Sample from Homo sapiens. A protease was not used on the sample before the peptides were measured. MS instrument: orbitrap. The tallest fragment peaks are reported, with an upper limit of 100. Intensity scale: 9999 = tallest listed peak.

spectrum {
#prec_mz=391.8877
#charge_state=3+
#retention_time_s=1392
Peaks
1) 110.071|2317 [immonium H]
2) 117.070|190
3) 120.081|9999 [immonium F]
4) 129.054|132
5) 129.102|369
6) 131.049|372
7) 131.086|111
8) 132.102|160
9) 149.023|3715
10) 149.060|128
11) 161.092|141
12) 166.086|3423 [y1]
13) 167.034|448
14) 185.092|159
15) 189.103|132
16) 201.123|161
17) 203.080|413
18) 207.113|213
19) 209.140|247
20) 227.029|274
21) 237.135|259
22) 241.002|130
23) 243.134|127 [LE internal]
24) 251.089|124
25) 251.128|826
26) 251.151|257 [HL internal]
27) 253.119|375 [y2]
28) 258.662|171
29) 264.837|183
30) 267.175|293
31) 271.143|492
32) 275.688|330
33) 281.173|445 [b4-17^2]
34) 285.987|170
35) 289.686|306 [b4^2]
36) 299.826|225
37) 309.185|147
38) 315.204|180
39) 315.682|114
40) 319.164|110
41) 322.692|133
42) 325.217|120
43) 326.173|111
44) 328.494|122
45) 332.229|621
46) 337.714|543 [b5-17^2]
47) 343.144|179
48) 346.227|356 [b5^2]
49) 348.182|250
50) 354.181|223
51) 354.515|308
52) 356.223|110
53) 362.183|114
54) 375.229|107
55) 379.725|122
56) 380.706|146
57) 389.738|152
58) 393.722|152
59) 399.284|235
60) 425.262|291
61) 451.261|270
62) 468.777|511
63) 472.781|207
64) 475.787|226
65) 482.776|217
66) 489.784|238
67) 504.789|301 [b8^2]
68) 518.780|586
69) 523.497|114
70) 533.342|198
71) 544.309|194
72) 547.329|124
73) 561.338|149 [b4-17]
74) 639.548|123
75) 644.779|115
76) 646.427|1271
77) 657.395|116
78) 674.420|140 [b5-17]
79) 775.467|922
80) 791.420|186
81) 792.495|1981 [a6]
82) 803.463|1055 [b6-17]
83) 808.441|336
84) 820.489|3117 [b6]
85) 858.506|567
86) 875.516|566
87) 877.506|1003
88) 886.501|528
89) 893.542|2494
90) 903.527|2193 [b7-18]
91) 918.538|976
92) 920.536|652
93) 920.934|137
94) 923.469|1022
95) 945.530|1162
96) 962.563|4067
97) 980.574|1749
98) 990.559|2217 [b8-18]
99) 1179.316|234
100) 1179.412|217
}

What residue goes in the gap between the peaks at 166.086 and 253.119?
The gap equals 87.033 and corresponds to serine (S), which has a residue mass of 87.032.

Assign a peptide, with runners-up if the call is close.
KRRHLETSF
Estimated confidence: high, 99%

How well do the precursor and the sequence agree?
Expected m/z 391.8878; deviation -0.1 ppm.

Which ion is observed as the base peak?
Peak m/z 120.081 -> immonium F: the immonium ion of phenylalanine.

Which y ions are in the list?
y1 and y2.